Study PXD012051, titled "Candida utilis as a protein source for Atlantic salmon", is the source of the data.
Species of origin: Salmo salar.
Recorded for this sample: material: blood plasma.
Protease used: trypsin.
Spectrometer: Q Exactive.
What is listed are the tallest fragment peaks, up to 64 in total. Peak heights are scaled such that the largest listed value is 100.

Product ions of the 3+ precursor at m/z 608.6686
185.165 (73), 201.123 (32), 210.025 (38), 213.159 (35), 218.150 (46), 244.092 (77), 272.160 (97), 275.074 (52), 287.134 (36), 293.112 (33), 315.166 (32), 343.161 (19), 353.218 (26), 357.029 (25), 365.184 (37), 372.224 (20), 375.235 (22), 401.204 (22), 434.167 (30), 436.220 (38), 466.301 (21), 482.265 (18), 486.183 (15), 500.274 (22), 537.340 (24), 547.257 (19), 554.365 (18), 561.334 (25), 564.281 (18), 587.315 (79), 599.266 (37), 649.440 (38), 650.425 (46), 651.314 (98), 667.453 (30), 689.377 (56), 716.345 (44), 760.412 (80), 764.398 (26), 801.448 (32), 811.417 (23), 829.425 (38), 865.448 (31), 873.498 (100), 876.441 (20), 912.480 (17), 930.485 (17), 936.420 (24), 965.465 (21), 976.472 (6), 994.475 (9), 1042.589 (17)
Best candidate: QKLLALYETISQAM(+15.99)KA
Chance of being right: 99%
Other candidates: none
Mods: oxidation on M14
Molecular formula: C81H138N20O25S
Monoisotopic mass: 1822.9863 Da
Precursor mass error: -1.3 ppm
Intensity explained: 43%
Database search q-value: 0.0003
Precursor neutral mass: 1822.984 Da
Order not fixed by the main ion series: Q1-A5, K15-A16
Peak labels: [(218.150, "y2"), (365.184, "y3"), (436.220, "y4"), (564.281, "y5"), (651.314, "y6"), (764.398, "y7"), (865.448, "y8"), (994.475, "y9"), (554.365, "b5"), (667.453, "b6"), (201.123, "y2-NH3"), (372.224, "y4-CH4SO"), (547.257, "y5-NH3"), (587.315, "y6-CH4SO"), (801.448, "y8-CH4SO"), (930.485, "y9-CH4SO"), (976.472, "y9-H2O"), (353.218, "b3-NH3"), (466.301, "b4-NH3"), (537.340, "b5-NH3"), (649.440, "b6-H2O"), (650.425, "b6-NH3"), (1042.589, "b9-H2O"), (287.134, "int SQA"), (434.167, "int SQAM(+15.99)")]